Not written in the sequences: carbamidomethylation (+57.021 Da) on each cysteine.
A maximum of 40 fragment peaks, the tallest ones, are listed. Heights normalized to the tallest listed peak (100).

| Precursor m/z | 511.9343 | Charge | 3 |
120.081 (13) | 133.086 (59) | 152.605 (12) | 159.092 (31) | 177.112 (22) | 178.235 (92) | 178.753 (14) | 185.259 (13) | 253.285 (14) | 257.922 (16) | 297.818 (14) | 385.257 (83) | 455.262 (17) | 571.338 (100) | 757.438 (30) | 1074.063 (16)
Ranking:
#1 AGFMGEIASVWPIR (55%)
Precursor neutral mass: 1532.781 Da
Fragment matches:
  120.08 immonium F
  159.09 immonium W
  385.26 y3
  571.34 y4
  757.44 y6

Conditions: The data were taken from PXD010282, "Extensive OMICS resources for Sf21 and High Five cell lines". Species in the dataset: Spodoptera frugiperda and Trichoplusia ni. Sample conditions: strain: High Five; material: cells; extract: tryptic peptides, high pH reversed-phase prefractionated; method: MaxQuant Andromeda peak list, HCD FTMS. For digestion, trypsin was used. Multiply charged fragments may be listed at their singly charged m/z, since the data were charge-deconvoluted.